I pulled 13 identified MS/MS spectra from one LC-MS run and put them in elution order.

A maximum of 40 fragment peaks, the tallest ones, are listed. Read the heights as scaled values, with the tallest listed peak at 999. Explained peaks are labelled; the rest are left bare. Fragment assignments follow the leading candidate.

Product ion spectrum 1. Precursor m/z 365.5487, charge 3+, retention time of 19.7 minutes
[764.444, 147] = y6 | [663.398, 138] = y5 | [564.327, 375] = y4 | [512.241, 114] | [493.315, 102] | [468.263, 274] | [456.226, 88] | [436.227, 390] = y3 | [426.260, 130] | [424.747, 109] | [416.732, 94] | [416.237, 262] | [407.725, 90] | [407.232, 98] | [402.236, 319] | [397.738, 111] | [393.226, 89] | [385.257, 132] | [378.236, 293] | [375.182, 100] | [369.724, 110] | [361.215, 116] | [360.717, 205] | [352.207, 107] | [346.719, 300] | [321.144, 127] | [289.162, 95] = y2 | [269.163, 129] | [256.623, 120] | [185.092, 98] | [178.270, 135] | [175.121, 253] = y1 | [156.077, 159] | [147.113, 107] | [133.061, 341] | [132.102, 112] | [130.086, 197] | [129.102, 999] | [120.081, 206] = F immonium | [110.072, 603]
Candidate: KTTTVKFNR - 99%

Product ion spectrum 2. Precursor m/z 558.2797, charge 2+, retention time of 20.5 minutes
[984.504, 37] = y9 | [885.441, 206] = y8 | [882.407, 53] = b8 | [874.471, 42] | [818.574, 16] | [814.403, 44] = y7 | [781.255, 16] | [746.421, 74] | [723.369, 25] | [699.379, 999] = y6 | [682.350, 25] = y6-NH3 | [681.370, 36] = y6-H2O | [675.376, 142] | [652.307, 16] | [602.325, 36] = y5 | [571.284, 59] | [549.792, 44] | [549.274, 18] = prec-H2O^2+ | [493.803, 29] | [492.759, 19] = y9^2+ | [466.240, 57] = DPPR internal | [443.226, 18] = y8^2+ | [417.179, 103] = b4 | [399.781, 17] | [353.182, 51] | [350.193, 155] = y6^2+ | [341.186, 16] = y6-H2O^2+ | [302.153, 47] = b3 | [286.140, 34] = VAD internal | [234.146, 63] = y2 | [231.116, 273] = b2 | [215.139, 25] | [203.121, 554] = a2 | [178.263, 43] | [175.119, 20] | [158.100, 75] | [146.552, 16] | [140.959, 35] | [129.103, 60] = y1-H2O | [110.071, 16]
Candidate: MVADPPRDSK - 99%

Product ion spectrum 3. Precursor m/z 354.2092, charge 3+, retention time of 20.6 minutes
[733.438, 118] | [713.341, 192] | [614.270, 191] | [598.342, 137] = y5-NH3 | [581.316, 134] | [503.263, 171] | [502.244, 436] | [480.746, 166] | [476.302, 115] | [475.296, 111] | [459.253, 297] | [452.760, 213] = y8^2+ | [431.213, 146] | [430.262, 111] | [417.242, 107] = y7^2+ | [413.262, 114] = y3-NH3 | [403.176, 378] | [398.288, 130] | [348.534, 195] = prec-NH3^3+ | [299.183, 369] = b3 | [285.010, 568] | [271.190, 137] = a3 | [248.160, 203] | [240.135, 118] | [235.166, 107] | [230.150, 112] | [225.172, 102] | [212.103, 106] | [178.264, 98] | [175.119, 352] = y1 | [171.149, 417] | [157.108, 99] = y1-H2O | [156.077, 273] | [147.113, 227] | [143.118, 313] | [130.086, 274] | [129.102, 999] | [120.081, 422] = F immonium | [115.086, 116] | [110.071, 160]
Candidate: RAAFGQVRR - 99%

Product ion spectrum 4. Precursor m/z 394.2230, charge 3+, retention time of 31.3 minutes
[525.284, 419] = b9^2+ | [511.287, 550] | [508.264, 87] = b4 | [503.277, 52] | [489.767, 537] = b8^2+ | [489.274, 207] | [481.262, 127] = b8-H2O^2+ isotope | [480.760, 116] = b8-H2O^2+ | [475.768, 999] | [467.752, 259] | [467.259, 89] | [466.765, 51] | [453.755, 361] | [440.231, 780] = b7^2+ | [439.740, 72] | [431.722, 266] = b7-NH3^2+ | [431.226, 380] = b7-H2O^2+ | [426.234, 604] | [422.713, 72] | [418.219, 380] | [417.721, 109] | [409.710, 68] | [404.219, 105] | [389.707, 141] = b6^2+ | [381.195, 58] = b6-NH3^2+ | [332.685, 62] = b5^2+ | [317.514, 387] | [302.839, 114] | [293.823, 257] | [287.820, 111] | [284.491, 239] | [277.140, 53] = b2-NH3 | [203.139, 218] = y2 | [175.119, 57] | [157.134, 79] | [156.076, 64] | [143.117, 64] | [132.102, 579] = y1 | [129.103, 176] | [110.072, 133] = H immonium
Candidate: HRVDRNTVAL - 99%

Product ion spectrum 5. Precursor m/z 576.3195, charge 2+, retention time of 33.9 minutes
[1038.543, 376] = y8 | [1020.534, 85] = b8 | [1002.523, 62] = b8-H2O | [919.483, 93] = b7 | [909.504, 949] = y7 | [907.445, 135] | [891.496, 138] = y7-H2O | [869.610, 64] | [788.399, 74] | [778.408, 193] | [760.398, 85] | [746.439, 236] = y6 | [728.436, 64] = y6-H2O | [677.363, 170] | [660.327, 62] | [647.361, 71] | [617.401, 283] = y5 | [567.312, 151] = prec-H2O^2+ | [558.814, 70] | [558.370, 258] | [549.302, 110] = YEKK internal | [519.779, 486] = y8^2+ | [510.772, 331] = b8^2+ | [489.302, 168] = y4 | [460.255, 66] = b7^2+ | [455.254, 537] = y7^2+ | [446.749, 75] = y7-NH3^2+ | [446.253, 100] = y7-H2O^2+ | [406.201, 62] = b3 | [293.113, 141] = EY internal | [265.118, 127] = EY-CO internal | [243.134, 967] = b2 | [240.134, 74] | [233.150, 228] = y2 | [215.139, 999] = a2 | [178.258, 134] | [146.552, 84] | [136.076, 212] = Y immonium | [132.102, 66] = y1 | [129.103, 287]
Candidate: IEYEKKQTL - 99%

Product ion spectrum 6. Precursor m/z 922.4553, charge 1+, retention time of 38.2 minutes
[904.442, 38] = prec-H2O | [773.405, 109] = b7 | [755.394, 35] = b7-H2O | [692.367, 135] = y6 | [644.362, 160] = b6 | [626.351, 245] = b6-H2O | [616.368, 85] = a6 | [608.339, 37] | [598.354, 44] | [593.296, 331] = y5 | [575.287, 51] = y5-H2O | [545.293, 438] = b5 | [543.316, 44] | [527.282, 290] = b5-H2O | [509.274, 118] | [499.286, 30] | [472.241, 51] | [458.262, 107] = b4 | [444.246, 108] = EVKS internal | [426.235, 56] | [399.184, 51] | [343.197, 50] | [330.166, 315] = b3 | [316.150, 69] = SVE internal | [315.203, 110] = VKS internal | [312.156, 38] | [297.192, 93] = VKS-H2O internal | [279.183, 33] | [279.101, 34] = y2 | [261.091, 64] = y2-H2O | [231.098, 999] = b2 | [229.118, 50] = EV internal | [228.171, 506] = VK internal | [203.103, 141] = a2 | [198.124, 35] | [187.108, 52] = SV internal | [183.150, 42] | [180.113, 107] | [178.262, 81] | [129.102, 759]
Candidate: TEVKSVEM - 99%

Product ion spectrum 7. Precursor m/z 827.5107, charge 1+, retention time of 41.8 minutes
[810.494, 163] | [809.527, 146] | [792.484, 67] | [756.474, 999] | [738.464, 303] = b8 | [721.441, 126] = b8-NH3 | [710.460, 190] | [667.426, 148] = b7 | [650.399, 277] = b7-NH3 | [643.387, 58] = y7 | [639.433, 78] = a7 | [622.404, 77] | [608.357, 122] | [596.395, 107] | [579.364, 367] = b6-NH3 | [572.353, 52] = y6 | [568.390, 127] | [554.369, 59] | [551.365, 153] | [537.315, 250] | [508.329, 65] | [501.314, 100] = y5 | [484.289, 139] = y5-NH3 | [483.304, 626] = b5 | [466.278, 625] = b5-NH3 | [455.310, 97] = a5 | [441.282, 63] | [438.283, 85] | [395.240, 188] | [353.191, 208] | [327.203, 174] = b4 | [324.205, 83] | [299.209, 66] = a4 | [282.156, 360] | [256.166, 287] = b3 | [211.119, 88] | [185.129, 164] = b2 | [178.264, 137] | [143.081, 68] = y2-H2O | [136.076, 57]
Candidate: LAAARLAAA - 95%

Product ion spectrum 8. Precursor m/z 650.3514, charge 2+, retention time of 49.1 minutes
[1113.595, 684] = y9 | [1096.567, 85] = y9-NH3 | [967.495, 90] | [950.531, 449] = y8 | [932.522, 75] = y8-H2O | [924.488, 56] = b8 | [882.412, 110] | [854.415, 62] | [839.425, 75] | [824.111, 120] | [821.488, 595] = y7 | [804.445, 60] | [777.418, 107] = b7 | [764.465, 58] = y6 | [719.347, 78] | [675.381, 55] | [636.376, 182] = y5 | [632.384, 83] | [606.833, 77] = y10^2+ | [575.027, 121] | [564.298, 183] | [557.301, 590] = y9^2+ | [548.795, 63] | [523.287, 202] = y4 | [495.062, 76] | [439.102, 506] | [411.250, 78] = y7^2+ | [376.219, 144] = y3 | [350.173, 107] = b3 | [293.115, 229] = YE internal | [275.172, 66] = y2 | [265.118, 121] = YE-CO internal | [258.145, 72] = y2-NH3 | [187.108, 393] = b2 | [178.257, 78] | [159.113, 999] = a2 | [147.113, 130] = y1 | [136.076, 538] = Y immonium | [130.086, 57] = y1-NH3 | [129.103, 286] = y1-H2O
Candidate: SVYEGKIFTQK - 99%

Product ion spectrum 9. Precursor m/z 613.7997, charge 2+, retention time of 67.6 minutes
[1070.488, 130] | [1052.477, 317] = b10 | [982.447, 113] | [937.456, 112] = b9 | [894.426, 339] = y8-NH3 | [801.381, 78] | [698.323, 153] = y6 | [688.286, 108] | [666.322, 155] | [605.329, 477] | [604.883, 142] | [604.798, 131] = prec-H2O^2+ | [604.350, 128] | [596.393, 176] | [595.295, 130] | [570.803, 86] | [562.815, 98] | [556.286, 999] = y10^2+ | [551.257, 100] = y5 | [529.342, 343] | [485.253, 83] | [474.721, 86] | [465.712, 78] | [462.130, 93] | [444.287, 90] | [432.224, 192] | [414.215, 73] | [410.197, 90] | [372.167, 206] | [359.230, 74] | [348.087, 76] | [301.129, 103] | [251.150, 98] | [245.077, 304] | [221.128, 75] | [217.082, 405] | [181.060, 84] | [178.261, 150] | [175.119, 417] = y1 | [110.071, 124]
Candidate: DSIGRFFGGDR - 99%
Probable co-eluting peptide: DECNVAYHIY (2+), giving b2 245.077, b3 348.087, y3 432.224, b4 462.130, y5 666.322, y8 982.447

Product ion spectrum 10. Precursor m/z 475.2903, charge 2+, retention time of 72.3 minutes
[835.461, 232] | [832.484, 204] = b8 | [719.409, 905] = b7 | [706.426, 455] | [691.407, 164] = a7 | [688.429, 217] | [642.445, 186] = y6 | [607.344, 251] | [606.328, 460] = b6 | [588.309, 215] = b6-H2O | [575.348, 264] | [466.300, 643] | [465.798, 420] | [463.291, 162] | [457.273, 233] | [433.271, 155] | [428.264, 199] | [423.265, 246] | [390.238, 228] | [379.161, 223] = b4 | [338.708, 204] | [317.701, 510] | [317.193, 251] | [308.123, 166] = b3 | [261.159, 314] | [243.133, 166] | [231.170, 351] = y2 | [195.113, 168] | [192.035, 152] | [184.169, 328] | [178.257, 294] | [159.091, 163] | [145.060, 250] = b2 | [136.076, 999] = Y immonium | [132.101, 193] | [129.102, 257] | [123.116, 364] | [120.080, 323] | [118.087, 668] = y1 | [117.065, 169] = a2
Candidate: GSYAKVLLV - 99%

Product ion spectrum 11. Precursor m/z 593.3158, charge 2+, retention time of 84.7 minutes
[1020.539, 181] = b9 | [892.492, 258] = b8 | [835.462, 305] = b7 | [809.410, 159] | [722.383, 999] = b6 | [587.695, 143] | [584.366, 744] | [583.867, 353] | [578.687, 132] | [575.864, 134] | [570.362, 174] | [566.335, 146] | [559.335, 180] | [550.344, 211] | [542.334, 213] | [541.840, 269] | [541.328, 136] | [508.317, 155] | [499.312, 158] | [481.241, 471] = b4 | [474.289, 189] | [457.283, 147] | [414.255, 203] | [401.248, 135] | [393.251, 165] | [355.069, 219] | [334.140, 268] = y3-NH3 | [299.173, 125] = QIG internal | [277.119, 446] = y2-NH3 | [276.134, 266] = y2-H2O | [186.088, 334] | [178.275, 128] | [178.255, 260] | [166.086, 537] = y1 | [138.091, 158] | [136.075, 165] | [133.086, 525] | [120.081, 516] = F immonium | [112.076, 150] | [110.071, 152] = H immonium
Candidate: TEIHIQIGQF - 99%

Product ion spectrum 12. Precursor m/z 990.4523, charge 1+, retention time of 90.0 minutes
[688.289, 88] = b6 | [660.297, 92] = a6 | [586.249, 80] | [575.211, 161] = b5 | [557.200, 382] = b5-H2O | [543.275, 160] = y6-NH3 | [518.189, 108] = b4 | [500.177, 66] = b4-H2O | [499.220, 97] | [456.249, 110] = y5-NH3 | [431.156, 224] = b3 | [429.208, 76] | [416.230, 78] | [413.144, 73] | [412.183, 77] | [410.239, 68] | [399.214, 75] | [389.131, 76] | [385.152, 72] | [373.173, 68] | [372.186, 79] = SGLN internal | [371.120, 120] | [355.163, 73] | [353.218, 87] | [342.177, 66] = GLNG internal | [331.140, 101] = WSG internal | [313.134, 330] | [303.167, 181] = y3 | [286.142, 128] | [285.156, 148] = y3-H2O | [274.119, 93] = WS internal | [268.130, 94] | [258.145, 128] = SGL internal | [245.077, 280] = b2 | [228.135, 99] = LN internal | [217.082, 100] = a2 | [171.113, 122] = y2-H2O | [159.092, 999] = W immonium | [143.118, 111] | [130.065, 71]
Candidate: DEWSGLNGL - 99%

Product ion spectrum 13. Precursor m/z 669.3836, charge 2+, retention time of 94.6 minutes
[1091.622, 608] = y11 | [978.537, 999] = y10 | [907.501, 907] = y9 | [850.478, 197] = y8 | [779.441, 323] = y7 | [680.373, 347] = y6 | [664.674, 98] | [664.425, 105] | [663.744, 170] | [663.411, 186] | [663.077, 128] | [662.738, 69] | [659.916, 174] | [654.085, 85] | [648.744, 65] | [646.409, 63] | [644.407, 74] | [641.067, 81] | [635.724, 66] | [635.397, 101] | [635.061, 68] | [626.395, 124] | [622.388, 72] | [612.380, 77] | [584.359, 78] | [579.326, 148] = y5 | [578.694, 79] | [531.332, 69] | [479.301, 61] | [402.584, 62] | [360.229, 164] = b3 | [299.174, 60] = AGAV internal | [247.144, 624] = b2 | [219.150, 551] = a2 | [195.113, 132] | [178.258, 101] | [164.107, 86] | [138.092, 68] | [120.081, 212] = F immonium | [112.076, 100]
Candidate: FVIAGAVTGSLFR - 99%

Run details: Taxon: Homo sapiens. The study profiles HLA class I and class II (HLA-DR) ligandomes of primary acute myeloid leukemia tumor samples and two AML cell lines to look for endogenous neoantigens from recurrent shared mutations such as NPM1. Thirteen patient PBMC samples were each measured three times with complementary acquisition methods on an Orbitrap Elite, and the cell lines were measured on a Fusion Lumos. Sample conditions: clinical group: acute myeloid leukemia; extract: HLA-bound peptides (immunoprecipitation). No protease digestion was performed before the peptides were measured. Peptide fragmentation: HCD.